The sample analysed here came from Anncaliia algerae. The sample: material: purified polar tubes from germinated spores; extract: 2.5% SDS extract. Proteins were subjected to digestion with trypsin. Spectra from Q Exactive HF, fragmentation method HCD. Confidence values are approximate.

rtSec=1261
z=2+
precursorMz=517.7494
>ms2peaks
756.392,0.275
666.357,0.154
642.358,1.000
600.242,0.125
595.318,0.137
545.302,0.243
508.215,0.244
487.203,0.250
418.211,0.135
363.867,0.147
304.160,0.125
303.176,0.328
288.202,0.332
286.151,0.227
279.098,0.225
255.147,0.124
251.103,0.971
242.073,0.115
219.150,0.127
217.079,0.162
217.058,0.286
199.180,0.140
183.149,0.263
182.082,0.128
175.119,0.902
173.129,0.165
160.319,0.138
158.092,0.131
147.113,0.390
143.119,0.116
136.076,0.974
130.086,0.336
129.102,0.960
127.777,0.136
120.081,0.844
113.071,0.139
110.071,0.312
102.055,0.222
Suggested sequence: DYNPLEQR
Est. probability: 98%
Other candidates: nothing close
Modifications: none; Chemical formula: C44H67N13O16; Backbone bonds with an ion: 5 of 7; From protein: histidine--tRNA ligase (H312_01197, A0A059F1Z8); Organism: Anncaliia algerae; Observed mass: 1033.484 Da; Residues the ladder does not order: D1-Y2, L5-E6
Explained peaks:
- 102.06: imm(E)
- 136.08: imm(Y)
- 158.09: y1-NH3
- 175.12: y1
- 251.10: a2
- 279.10: b2
- 286.15: y2-NH3
- 303.18: y2
- 545.30: y4
- 642.36: y5
- 756.39: y6